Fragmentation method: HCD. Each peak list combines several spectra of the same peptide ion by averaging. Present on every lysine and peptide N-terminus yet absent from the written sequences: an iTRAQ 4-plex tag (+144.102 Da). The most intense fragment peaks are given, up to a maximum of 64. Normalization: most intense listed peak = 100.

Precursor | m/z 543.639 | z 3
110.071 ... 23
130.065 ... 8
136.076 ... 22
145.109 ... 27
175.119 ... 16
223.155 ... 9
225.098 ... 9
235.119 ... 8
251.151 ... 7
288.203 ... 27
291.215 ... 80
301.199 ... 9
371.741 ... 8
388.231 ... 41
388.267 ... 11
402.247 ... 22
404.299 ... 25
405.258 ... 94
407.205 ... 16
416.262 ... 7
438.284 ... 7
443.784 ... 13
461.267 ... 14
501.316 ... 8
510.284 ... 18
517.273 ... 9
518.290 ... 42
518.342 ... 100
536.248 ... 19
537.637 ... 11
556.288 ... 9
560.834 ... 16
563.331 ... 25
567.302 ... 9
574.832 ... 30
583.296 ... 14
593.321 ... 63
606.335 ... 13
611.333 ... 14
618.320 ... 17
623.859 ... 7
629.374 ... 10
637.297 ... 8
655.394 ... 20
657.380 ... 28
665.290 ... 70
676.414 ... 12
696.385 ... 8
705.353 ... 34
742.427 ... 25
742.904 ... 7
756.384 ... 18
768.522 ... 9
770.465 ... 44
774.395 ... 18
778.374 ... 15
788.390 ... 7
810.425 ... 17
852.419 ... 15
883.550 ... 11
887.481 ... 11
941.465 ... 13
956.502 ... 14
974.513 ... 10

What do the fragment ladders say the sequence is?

With m/z 543.639 and charge 3+, the precursor has a neutral mass of 1627.895 Da.

y ladder from the C-terminus, baseline water + proton = 19.018:
y1 291.215: +272.197 = K(+144.10)
y2 405.258: +114.043 = N
y3 518.342: +113.084 = L/I
y4 655.394: +137.052 = H
y5 742.427: +87.033 = S
Remainder from the last y ion to MH+: 886.48 = an open gap

From the N-terminus, the b series, with one proton (1.007) as its origin:
b(n) 510.284: +509.277 = an open gap
b(n) 611.333: +101.049 = T
b(n) 774.395: +163.062 = Y
b(n) 887.481: +113.086 = L/I
b(n) 974.513: +87.032 = S

These steps get as far as <509.277>TYLSHLNK, leaving the gaps open. Any L could be I.

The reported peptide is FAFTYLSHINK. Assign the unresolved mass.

509.277 Da is (itraq4)-FAF, whose residues add up to 509.276.
Total: 1627.897 Da calculated, 1627.895 Da from the precursor.

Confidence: 99%
Identified fragments: 291.22 is y1; 405.26 is y2; 518.34 is y3; 655.39 is y4; 742.43 is y5; 510.28 is b3; 611.33 is b4; 774.40 is b5; 887.48 is b6; 974.51 is b7; 556.29 is b8²⁺; 388.23 is y2-NH3; 501.32 is y3-NH3; 593.32 is b4-H2O; 756.38 is b5-H2O; 956.50 is b7-H2O; 537.64 is precursor-H2O³⁺; 223.16 is int. HI-CO; 225.10 is int. SH; 251.15 is int. HI; 110.07 is imm(H); 136.08 is imm(Y); 145.11 is tag ion